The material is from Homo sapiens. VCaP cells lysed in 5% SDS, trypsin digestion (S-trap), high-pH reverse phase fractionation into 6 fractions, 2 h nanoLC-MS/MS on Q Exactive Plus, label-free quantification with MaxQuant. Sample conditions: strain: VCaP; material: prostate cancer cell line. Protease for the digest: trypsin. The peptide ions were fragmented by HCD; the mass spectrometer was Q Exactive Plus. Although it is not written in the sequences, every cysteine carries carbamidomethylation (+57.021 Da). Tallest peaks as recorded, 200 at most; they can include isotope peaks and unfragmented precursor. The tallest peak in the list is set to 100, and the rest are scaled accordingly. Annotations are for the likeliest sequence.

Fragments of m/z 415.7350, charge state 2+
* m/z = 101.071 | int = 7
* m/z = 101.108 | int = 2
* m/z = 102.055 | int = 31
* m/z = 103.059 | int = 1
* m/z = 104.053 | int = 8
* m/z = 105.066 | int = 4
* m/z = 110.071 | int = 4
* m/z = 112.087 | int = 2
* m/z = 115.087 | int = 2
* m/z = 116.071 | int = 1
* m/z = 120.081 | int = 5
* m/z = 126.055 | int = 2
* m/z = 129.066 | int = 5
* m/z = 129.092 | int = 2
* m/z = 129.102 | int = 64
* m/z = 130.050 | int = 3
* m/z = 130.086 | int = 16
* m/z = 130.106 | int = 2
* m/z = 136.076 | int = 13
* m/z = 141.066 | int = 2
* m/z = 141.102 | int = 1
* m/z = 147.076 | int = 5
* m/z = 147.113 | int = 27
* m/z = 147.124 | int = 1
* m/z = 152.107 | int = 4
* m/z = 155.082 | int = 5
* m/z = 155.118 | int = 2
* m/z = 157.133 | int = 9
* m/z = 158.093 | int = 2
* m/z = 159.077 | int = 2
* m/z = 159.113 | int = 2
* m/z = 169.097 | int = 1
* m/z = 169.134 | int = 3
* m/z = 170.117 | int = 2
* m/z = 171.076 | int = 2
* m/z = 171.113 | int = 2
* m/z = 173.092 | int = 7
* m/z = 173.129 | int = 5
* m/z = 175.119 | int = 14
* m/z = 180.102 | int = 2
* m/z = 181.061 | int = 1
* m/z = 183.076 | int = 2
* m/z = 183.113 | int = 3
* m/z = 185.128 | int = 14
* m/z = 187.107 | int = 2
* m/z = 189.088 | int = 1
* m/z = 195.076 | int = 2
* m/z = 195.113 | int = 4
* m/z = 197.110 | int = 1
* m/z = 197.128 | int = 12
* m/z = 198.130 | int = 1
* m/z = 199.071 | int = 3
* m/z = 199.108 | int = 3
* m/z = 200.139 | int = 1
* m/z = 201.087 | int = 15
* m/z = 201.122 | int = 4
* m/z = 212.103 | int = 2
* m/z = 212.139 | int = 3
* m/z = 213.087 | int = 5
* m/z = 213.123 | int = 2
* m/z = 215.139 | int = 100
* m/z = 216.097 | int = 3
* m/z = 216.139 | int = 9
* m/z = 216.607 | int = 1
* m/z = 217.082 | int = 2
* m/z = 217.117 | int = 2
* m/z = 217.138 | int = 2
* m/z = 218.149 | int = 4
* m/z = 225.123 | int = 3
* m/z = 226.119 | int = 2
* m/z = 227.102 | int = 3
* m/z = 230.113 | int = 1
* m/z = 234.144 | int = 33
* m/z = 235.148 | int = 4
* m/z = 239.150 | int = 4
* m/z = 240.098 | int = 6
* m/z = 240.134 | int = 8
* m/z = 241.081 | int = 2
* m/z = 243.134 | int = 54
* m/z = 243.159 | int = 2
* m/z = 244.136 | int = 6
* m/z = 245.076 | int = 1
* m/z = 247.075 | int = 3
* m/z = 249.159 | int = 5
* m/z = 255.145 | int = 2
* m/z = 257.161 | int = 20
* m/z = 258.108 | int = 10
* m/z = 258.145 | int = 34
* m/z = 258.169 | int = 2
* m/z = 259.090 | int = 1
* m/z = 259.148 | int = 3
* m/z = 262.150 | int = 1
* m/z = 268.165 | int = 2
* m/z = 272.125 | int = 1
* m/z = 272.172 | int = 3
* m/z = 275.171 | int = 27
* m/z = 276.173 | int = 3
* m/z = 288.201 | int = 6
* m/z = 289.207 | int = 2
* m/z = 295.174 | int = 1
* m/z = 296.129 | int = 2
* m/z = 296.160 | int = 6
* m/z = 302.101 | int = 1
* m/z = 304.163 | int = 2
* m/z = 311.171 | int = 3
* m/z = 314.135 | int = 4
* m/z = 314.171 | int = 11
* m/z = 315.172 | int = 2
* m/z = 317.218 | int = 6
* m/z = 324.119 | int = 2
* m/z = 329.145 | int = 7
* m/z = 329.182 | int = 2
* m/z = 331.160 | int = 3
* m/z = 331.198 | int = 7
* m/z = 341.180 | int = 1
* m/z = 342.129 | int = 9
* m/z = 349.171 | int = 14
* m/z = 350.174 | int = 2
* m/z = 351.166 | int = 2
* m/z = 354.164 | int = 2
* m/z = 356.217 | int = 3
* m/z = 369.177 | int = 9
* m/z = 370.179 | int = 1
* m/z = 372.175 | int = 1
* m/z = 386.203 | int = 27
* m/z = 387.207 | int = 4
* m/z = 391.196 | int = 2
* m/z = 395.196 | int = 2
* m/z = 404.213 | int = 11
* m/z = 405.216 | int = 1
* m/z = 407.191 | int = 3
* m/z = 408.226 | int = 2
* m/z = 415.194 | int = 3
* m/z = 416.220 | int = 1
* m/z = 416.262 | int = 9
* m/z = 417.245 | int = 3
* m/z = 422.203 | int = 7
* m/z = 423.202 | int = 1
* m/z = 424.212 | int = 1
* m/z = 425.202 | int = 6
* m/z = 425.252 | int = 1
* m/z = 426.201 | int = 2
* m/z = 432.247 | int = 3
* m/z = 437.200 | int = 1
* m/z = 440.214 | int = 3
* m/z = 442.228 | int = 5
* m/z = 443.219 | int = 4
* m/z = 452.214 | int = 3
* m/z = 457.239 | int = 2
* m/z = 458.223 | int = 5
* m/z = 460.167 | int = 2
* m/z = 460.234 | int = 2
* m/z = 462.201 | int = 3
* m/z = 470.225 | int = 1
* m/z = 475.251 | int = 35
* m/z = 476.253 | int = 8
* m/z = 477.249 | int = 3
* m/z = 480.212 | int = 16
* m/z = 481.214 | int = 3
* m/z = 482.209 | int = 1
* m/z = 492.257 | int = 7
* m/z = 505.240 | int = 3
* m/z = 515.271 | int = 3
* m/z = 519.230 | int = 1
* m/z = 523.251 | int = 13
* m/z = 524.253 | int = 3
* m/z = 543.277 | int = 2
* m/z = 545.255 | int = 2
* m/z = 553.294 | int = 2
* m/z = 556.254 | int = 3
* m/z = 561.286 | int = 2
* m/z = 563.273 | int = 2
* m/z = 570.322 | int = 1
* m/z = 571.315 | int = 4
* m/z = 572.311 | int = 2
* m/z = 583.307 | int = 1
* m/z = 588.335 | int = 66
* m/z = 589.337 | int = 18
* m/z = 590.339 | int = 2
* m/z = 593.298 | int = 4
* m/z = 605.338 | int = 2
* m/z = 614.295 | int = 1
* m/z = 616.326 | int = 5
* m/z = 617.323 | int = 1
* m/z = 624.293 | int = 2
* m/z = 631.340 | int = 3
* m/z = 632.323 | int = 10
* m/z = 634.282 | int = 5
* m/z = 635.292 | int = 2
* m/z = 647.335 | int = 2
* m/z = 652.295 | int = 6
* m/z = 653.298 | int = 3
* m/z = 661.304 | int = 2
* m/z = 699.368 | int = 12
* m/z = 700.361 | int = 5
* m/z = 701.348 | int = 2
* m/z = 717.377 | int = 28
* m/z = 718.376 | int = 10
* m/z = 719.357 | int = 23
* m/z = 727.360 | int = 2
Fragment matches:
mz,ion
101.071,immonium Q
101.108,immonium K
102.055,immonium E
103.059,immonium E M+1
129.102,y1-H2O
130.086,y1-NH3
130.106,y1-H2O M+1
147.113,y1
157.133,internal LA-CO
173.092,internal AE-CO
183.076,internal AE-H2O
185.128,internal LA
201.087,internal AE
215.139,a2
225.123,b2-H2O
230.113,internal EQ-CO
240.098,internal EQ-H2O
243.134,b2
244.136,b2 M+1
257.161,y2-H2O
258.108,internal EQ
258.145,y2-NH3
259.148,y2-NH3 M+1
275.171,y2
276.173,y2 M+1
296.160,internal ELA-H2O
314.171,internal ELA
315.172,internal ELA M+1
329.145,internal AEQ
356.217,b3
386.203,y3-H2O
387.207,y3-H2O M+1
404.213,y3
405.216,y3 M+1
442.228,internal LAEQ
457.239,y4-H2O
458.223,y4-NH3
475.251,y4
476.253,y4 M+1
570.322,y5-H2O
588.335,y5
589.337,y5 M+1
590.339,y5 M+2
699.368,y6-H2O
717.377,y6
718.376,y6 M+1
Top hit: LELAEQK
Estimated confidence: 0.99
Mods: none
Formula: C36H63N9O13
Backbone bonds with an ion: 6 of 6
Stretches of unproven order: none